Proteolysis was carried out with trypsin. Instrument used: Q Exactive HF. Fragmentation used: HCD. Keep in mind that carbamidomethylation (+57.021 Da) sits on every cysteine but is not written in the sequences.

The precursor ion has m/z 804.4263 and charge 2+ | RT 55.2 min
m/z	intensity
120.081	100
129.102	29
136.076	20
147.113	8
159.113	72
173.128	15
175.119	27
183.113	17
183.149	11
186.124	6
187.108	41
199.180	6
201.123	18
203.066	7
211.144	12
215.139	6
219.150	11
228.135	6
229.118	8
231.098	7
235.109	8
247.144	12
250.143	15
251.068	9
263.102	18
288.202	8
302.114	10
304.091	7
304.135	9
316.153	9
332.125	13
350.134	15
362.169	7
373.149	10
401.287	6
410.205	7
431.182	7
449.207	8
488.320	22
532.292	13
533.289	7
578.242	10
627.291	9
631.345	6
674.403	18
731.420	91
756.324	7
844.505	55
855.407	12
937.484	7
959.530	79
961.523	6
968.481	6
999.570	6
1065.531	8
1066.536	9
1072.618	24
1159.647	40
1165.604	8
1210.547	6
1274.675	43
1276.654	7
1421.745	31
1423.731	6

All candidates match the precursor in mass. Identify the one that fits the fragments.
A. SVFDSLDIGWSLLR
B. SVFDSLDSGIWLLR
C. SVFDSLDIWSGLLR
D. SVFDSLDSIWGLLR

A, namely SVFDSLDIGWSLLR.

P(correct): 0.99
Annotated peaks: immonium F (120.081), y6 (731.420), y8 (959.530), a2 (159.113), y7 (844.505), y11 (1274.675), b2 (187.108), y10 (1159.647), y12 (1421.745), y1 (175.119), y9 (1072.618), y4 (488.320), int. FD (263.102), y5 (674.403), int. SL (201.123), int. SL-H2O (183.113), int. FDS (350.134), int. SL-CO (173.128), int. FDS-H2O (332.125), int. VF (247.144), int. VF-CO (219.150), y2 (288.202), int. LD (229.118), int. FD-CO (235.109), b4 (449.207), int. DS (203.066), int. VFD (362.169), y3 (401.287)